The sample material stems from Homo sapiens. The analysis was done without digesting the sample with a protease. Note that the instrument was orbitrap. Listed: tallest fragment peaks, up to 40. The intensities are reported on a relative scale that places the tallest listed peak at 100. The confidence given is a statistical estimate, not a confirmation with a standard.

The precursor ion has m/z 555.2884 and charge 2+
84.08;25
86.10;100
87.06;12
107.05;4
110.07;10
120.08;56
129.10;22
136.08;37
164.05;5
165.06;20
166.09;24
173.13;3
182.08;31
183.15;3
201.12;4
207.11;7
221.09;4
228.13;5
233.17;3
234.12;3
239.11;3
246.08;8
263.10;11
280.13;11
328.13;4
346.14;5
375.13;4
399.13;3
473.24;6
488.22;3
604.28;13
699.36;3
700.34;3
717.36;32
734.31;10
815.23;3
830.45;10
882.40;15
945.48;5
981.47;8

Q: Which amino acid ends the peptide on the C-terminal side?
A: F, phenylalanine.

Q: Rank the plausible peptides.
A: KTNEMLLNF
Estimated confidence: 99%
Lower-ranked matches: none

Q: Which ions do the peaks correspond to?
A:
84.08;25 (immonium K-NH3)
86.10;100 (immonium L/I)
87.06;12 (immonium N)
107.05;4 (none)
110.07;10 (none)
120.08;56 (immonium F)
129.10;22 (none)
136.08;37 (none)
164.05;5 (none)
165.06;20 (none)
166.09;24 (y1)
173.13;3 (none)
182.08;31 (none)
183.15;3 (none)
201.12;4 (none)
207.11;7 (none)
221.09;4 (none)
228.13;5 (LN internal)
233.17;3 (none)
234.12;3 (none)
239.11;3 (none)
246.08;8 (none)
263.10;11 (y2-NH3)
280.13;11 (y2)
328.13;4 (none)
346.14;5 (none)
375.13;4 (NEM internal)
399.13;3 (none)
473.24;6 (b4)
488.22;3 (NEML internal)
604.28;13 (b5)
699.36;3 (b6-H2O)
700.34;3 (b6-NH3)
717.36;32 (b6)
734.31;10 (none)
815.23;3 (none)
830.45;10 (b7)
882.40;15 (none)
945.48;5 (none)
981.47;8 (y8)

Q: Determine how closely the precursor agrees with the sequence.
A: Compared with the calculated m/z (555.2866), the error amounts to +3.2 ppm.